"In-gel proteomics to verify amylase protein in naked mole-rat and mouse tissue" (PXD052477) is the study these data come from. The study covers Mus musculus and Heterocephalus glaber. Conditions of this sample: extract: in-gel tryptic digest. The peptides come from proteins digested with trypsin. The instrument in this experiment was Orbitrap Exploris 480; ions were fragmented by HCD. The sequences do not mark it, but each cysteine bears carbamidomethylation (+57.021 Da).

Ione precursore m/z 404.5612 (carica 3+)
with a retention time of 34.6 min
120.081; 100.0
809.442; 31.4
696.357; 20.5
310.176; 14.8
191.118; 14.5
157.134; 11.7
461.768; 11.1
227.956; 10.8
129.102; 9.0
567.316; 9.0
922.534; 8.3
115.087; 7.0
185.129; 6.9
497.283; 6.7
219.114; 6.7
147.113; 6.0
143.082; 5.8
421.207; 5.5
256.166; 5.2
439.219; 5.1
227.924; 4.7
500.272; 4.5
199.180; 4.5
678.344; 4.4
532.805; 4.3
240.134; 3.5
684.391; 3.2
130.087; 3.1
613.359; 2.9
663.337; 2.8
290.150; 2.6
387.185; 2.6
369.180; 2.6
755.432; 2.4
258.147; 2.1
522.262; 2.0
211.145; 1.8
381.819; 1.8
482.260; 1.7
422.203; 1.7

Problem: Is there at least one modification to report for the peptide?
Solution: No reportable modification.

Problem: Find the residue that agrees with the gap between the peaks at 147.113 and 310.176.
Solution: Delta = 163.063; match: tyrosine (Y) (residue mass 163.063).

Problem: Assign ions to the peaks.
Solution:
mz,ion
120.08,F immonium
809.44,y(6)
696.36,y(5)
310.18,y(2)
191.12,a(2)
157.13,internal AL-CO
461.77,y(7)^2
129.10,y(1)-H2O
567.32,y(4)
922.53,y(7)
115.09,internal AA-CO
185.13,internal AL
497.28,y(8)^2
219.11,b(2)
147.11,y(1)
143.08,internal AA
421.21,y(3)-H2O
256.17,internal AAL
439.22,y(3)
500.27,internal LEKE
678.34,y(5)-H2O
532.81,y(9)^2
240.13,internal EK-H2O
130.09,y(1)-NH3
290.15,b(3)
387.19,internal EKE
369.18,internal EKE-H2O
258.15,internal EK

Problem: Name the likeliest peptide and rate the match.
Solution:
1. FAALLEKEYK [very high, 99%]